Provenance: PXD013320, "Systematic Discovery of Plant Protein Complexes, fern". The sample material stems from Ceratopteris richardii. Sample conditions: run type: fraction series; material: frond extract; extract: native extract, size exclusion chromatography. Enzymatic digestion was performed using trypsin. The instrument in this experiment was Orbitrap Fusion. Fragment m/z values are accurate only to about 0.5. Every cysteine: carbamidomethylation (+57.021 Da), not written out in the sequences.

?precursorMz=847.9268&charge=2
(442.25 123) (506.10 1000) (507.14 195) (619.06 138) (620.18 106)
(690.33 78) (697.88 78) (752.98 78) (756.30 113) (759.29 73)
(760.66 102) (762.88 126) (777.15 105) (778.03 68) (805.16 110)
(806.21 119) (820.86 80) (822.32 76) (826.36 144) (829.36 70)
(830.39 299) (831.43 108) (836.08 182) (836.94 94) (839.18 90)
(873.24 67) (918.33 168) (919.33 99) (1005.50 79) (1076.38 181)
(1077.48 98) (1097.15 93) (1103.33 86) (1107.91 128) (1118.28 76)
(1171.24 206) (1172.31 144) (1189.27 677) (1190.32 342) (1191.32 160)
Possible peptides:
#1 AEAYAASLLDALPSM[Oxidation]R [0.90]
PTMs: oxidation on M15
Formula: C73H119N19O25S
Precursor error: +2.7 ppm
Intensity explained: 53%
Bond coverage: 6 of 15
Protein match: Peptidase M16C associated domain-containing protein (KP509_22G008200, A0A8T2S2I4)
Location: 856-871
Organism: Ceratopteris richardii
Stretches of unproven order: A1-A5, S7-L8, L12-R16
Peaks accounted for: y5+ (619.06), y6+ +A (690.33), y7+ +D (805.16), y8+ +L (918.33), y10+ +SL (1118.28), y11+ +A (1189.27), b8+ (777.15), b10+ +LD (1005.50), b11+ +A (1076.38), b8-H2O+ (759.29), b9-NH3+ (873.24), y4+ or b5+ (506.10), b8+ isotope (778.03), y8+ isotope (919.33), b11+ isotope (1077.48), y11+ isotope (1190.32)